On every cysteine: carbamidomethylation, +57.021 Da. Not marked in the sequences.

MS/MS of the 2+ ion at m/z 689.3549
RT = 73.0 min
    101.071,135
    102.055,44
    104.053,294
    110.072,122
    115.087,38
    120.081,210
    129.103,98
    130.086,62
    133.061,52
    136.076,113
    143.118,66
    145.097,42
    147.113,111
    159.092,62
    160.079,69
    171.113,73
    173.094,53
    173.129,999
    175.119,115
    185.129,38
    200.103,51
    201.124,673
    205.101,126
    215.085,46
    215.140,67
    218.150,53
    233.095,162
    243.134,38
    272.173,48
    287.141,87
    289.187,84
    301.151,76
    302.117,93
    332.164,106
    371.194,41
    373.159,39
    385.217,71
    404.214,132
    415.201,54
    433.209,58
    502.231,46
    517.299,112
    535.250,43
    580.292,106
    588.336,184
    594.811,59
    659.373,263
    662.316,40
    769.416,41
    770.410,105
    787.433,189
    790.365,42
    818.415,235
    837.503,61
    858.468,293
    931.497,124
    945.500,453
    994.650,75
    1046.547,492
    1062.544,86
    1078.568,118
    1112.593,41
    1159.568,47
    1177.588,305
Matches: {"SIMTSAQAALDAAK": "99%"}
PTMs: none
Formula: C57H100N16O21S
Intensity explained: 71%
Cleavages seen: 12 of 13
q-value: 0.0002
Protein match: HlyD family efflux transporter periplasmic adaptor subunit (EHO51_17795, A0A3G8MAT1)
Ion assignments:
ion	m/z
Q immonium	101.071
M immonium	104.053
y1-H2O	129.103
y1-NH3	130.086
y1	147.113
a2	173.129
internal AL	185.129
internal AQ	200.103
b2	201.124
internal MT-CO	205.101
internal MT-H2O	215.085
y2	218.150
internal MT	233.095
y3	289.187
b3	332.164
internal AALD	371.194
y8-H2O^2+	385.217
y4	404.214
b4-H2O	415.201
b4	433.209
b5-H2O	502.231
y5	517.299
y12-H2O^2+	580.292
y6	588.336
y7	659.373
y8-H2O	769.416
y8-NH3	770.410
y8	787.433
y9	858.468
y10	945.500
y11	1046.547
y12-H2O	1159.568
y12	1177.588

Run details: Material from Methylocystis hydrogenophila was analysed. The sample: strain: SC2; material: cells. Proteins were digested with trypsin. The experiment used Q Exactive as its mass spectrometer.